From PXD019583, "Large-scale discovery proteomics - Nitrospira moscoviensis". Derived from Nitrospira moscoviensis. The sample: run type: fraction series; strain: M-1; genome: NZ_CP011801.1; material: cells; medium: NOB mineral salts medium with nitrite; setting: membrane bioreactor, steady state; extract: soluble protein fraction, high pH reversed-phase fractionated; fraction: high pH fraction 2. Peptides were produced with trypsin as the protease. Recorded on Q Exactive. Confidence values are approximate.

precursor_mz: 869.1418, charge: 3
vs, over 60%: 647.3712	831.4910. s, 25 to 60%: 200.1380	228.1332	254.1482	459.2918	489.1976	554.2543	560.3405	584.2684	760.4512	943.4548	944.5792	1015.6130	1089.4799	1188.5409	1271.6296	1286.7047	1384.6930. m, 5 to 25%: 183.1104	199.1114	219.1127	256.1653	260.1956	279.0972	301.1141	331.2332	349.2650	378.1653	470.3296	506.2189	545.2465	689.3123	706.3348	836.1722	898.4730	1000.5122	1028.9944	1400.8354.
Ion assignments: y2 260.20, y3 331.23, y5 459.29, y6 560.34, y7 647.37, y8 760.45, y9 831.49, y10 944.58, y11 1015.61, b2 228.13, b4 506.22, b6 706.33, b4-17 489.20, b6-17 689.31, b11-18 1089.48, b12-18 1188.54, a2 200.14, int. ALA 256.17, int. YD 279.10, int. GAGD 301.11, int. VYD 378.17
ID: QVYDVTGAGDTVIGTLALALSTGAAIK
Assignment confidence: probable
Modifications: none | Calculated mass: 2604.4010 Da | Error: +1.0 ppm | Cleavages seen: 12 of 26 | Protein match: D-beta-D-heptose 7-phosphate kinase, domain I of bifunctional protein HldE (rfaEa, A0A0K2GFG7) | Taxon: Nitrospira moscoviensis